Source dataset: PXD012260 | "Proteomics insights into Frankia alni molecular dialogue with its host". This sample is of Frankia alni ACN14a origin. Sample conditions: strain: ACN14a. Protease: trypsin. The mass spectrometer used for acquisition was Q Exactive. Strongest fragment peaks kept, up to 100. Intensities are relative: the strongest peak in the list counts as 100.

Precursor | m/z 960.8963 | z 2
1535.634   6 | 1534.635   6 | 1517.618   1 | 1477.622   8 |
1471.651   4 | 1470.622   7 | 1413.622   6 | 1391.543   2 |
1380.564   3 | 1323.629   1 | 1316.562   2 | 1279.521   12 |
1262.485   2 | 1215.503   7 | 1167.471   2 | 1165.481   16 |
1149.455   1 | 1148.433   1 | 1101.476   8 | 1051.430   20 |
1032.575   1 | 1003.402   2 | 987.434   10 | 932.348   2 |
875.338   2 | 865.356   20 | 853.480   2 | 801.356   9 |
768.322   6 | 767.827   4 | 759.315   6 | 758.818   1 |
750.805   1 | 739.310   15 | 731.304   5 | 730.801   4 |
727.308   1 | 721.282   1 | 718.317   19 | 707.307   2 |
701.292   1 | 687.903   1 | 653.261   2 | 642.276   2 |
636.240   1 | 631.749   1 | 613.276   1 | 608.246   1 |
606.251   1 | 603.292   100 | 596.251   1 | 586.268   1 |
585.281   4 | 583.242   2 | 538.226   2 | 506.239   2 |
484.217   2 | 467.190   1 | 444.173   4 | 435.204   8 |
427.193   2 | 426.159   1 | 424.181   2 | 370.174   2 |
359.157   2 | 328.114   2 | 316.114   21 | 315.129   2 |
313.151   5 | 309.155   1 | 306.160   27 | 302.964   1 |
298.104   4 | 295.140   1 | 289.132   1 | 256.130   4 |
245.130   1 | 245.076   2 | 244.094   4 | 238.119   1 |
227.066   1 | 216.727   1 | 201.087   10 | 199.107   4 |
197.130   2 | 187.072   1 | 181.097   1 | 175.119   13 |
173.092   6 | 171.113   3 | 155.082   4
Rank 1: AEDAGPTNNWM(+15.99)DPAEMR, 0.99
Cleavages seen: 15 of 16
Measured neutral mass: 1919.778 Da
Fragment ions: 155.082 [int GP], 171.113 [int PT-CO], 173.092 [a2], 175.119 [y1], 181.097 [int PT-H2O], 187.072 [int DA], 199.107 [int PT], 201.087 [b2], 227.066 [int ED-H2O], 238.119 [int GPT-H2O], 244.094 [int DAG], 245.076 [int ED], 256.130 [int GPT], 289.132 [y2-NH3], 295.140 [int PTN-H2O], 298.104 [b3-H2O], 306.160 [y2], 313.151 [int PTN], 316.114 [b3], 370.174 [int GPTN], 426.159 [b5-H2O], 427.193 [int PTNN], 435.204 [y3], 444.173 [b5], 506.239 [y4], 583.242 [y9^2], 585.281 [y5-H2O], 586.268 [y5-NH3], 603.292 [y5], 613.276 [int PTNNW], 631.749 [y10-NH3^2], 642.276 [b7], 701.292 [y6-NH3], 718.317 [y6], 730.801 [y12-NH3^2], 731.304 [y12-NH3^2 isotope], 739.310 [y12^2], 758.818 [y13-H2O^2], 759.315 [y13-NH3^2], 767.827 [y13^2], 768.322 [y13^2 isotope], 801.356 [y7-CH4SO], 865.356 [y7], 987.434 [y8-CH4SO], 1051.430 [y8], 1101.476 [y9-CH4SO], 1165.481 [y9], 1262.485 [y10-NH3], 1279.521 [y10], 1316.562 [y11-CH4SO], 1380.564 [y11], 1413.622 [y12-CH4SO], 1477.622 [y12], 1517.618 [y13-NH3], 1534.635 [y13], 1535.634 [y13 isotope]